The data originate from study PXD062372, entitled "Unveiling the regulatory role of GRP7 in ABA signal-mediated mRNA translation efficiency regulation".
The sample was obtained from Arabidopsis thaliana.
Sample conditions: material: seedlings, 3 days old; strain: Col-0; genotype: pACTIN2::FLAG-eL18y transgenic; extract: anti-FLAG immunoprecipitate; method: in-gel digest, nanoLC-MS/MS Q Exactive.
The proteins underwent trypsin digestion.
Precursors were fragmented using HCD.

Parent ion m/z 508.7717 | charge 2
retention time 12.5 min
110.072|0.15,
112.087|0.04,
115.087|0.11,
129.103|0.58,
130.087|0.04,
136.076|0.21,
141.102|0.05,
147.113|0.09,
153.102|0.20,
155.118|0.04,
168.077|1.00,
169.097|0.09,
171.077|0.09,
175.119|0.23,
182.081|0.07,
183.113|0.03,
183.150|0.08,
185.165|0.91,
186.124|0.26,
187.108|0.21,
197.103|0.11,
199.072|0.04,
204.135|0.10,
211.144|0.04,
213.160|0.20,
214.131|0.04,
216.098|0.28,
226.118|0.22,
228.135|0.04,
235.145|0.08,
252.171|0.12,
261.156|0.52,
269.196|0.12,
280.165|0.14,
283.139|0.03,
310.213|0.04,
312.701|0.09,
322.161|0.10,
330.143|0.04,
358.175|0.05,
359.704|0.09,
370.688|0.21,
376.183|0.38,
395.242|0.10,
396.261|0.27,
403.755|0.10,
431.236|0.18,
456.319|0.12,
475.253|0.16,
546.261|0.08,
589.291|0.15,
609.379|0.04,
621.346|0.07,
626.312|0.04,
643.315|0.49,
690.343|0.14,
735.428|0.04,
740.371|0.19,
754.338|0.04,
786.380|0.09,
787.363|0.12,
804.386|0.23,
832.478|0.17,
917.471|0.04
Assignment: VLNTNVD(cam)GK [0.75] or other [0.25]
Measured neutral mass: 1015.529 Da
Fragment matches: y1 at 147.11; y2 at 204.14; y3 at 376.18; y4 at 475.25; y5 at 589.29; y6 at 690.34; y7 at 804.39; y8 at 917.47; b2 at 213.16; y1-H2O at 129.10; y1-NH3 at 130.09; y2-H2O at 186.12; y2-NH3 at 187.11; y3-H2O at 358.18; y7-H2O at 786.38; y7-NH3 at 787.36; a2 at 185.17; internal NTN at 330.14